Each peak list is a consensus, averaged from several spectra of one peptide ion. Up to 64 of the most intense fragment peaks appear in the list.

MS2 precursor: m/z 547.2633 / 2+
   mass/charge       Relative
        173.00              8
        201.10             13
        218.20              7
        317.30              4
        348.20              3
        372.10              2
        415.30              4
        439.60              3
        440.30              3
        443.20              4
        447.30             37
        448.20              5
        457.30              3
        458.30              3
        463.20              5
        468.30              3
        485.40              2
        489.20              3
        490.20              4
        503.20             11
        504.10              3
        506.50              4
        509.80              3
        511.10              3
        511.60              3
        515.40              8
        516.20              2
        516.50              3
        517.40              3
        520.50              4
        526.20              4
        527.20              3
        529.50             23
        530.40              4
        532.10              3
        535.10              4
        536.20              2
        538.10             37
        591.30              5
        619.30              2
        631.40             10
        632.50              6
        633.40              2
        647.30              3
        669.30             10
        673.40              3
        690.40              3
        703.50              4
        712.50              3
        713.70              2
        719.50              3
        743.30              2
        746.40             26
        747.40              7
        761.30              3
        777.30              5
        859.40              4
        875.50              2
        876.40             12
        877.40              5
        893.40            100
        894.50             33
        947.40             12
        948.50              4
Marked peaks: 893.40 y8; 447.30 y8 2+; 538.10 prec-H2O 2+; 894.50 y8 13C; 746.40 y7; 201.10 b2; 876.40 y8-NH3; 947.40 b9; 631.40 y6; 173.00 a2; 747.40 y7 13C; 877.40 y8-NH3 13C; 463.20 b4; 948.50 b9 13C; 517.40 y5; 690.40 b6; 348.20 b3; 761.30 b7; 743.30 b7-H2O
Shortlist:
* TVM[Oxidation]DNLAEGK [99%]
Monoisotopic mass: 1092.5121 Da
Explained intensity: 63%
Protein: ATP-binding protein Uup (uup, P43672)
Protein positions: 399-408
Taxon: Escherichia coli

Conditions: Derived from Escherichia coli. Fragment ions were generated by CID. MS2 resolution: low (0.5 m/z tolerance).